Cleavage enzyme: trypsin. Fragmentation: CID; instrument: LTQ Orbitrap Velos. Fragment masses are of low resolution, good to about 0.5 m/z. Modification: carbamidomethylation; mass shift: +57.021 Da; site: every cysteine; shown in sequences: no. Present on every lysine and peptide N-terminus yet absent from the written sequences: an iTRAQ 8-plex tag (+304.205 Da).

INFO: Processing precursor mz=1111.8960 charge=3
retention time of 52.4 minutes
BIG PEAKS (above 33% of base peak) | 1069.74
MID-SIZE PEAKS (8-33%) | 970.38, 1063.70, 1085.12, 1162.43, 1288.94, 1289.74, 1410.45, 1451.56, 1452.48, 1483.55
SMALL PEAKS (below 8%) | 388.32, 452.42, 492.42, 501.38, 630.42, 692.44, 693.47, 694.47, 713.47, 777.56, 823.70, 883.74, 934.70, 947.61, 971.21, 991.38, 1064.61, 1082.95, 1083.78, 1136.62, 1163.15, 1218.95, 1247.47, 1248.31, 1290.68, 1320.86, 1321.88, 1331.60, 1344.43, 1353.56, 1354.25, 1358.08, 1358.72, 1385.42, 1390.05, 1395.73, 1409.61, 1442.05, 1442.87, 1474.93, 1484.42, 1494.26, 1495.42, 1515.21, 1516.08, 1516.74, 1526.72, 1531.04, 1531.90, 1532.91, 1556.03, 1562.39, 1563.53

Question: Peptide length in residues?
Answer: 27 amino acid residues.

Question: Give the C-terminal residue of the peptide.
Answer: Arginine, R.

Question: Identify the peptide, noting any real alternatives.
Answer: M[Oxidation]LEM[Oxidation]GITGPEGHVLSRPEELEAEAVFR (prob. 99%)

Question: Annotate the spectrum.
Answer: y4 492.42; y6 +AE 692.44; y8 +LE 934.70; y9 +E 1063.70; y11 +PE 1289.74; y13 +SR 1532.91; y14++ +L 823.70; y17++ +GHV 970.38; y21++ 1162.43; y22++ +I 1218.95; y23++ +G 1247.47; y24++ +M[Oxidation] 1320.86; y25++ +E 1385.42; y26++ +L 1442.05; b1 +M[Oxidation] 452.42; b3 +LE 694.47; b10 1395.73; y6 iso1 693.47; y9 iso1 1064.61; y11 iso1 1290.68

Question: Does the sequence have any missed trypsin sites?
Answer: None present.

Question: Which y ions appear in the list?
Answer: y4, y6, y8, y9, y11, y13, y14, y17, y21, y22, y23, y24, y25 and y26.

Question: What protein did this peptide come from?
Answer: Dihydropyrimidinase-related protein 3 (Dpysl3, Q62952, Rattus norvegicus), residues 212 to 238.

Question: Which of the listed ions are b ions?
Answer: b1, b3 and b10.